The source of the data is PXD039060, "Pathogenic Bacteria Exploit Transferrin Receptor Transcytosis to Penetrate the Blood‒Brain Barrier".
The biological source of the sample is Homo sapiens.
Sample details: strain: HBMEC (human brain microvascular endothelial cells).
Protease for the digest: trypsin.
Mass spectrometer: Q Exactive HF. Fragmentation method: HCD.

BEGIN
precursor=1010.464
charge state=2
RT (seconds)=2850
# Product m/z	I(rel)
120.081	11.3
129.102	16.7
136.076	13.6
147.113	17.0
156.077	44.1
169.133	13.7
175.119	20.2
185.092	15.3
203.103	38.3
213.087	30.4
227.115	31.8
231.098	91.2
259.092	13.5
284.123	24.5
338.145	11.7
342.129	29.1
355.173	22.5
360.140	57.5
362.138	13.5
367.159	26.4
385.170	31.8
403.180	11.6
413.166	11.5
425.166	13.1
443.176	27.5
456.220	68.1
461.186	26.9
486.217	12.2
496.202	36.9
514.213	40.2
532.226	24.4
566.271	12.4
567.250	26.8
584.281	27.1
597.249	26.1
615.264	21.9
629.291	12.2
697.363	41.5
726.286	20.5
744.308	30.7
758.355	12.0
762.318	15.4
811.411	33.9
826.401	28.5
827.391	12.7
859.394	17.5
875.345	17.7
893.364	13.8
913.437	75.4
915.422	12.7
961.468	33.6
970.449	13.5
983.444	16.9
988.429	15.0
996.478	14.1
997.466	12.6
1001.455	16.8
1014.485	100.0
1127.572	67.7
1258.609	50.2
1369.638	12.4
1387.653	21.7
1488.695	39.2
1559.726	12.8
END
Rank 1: TEETATEMLTSELQTQAH, probability 0.99
Elemental formula: C82H134N22O35S; Monoisotopic mass: 2018.9103 Da; Observed mass: 2018.913 Da; Specificity: one end was not made by the enzyme
Annotation: y1+ (156.077); a2+ (203.103); b2-H2O+ (213.087); y2+ (227.115); b2+ (231.098); internal EE (259.092); y3-NH3+ (338.145); b3-H2O+ (342.129); y3+ (355.173); b3+ (360.140); internal TEM (362.138); internal ETAT (403.180); b4-H2O+ (443.176); y4+ (456.220); b4+ (461.186); b5-H2O+ (514.213); b5+ (532.226); y5-H2O+ (566.271); y5-NH3+ (567.250); y5+ (584.281); b6-H2O+ (615.264); y6+ (697.363); b7-H2O+ (744.308); b7+ (762.318); y7+ (826.401); b8-H2O+ (875.345); b8+ (893.364); y8+ (913.437); b9-H2O+ (988.429); y9-H2O+ (996.478); y9-NH3+ (997.466); precursor-H2O++ (1001.455); y9+ (1014.485); y10+ (1127.572); y11+ (1258.609); y12-H2O+ (1369.638); y12+ (1387.653); y13+ (1488.695); y14+ (1559.726)